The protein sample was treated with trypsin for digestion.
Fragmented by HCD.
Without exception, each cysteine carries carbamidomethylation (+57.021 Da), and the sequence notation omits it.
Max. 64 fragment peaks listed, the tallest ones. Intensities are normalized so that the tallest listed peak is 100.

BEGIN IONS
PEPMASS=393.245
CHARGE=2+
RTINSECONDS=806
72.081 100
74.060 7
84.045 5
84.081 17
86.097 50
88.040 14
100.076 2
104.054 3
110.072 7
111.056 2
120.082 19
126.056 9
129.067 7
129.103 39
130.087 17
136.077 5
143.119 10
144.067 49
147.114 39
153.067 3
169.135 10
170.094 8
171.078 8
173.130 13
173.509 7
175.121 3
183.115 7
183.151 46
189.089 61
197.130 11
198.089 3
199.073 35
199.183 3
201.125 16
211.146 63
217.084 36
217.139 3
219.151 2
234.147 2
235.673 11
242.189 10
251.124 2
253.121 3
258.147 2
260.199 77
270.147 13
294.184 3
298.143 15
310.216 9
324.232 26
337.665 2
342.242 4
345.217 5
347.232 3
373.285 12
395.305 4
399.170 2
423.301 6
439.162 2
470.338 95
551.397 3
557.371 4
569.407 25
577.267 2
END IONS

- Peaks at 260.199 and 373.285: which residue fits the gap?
  The two peaks differ by 113.086; this matches leucine or isoleucine (L/I), residue mass 113.084.

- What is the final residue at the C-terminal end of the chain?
  Lysine [K].

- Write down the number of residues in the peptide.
  The peptide is 7 residues long.

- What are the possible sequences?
  DTVPILK
Certainty: high

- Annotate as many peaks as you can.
  immonium V = 72.081, y4 = 470.338, y2 = 260.199, internal PI = 211.146, a2 = 189.089, immonium L/I = 86.097, internal PI-CO = 183.151, y1 = 147.114, y1-H2O = 129.103, b2 = 217.084, b2-H2O = 199.073, internal PIL = 324.232, y5 = 569.407, immonium K-NH3 = 84.081, y1-NH3 = 130.087, internal TV = 201.125, b3-H2O = 298.143, a1 = 88.040, internal TV-CO = 173.130, y3 = 373.285, internal VP = 197.130, y4 2+ = 235.673, y2-H2O = 242.189, internal VP-CO = 169.135, internal VPI = 310.216, internal TV-H2O = 183.115, immonium T = 74.060, internal VPIL = 423.301

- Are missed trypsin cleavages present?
  Missed cleavages: none.

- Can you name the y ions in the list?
  y1, y2, y3, y4 and y5.

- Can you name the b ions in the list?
  b2.

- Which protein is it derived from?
  Tryptophan synthase (TRP5, P00931), residues 33 to 39.